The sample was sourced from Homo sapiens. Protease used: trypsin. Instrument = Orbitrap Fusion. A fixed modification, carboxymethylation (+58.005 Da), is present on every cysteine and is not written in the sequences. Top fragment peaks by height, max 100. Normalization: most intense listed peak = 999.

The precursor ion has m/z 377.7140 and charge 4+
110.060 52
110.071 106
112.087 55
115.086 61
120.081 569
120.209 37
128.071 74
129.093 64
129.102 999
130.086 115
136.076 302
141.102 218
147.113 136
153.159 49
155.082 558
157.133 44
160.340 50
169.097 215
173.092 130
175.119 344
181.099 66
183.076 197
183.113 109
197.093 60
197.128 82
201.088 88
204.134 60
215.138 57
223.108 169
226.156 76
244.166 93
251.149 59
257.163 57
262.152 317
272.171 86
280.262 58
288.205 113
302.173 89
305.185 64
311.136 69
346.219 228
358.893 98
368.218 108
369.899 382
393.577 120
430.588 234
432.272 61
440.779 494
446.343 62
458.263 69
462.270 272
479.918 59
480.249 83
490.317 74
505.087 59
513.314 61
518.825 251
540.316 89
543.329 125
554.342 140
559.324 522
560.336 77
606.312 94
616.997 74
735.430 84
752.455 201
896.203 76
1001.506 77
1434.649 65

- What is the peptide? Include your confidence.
  EAEAAGVKPAGVRPR (near certain, 99%)

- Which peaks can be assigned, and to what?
  112.087,imm R-NH3
173.092,a2
175.119,y1
183.076,b2-H2O
201.088,b2
272.171,y2
346.219,y10^3
368.218,y7-NH3^2
369.899,y11^3
393.577,y12^3
440.779,y8^2
490.317,y9^2
518.825,y10^2
554.342,y11^2
735.430,y7-NH3
752.455,y7

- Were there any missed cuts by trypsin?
  Missed cleavages: none.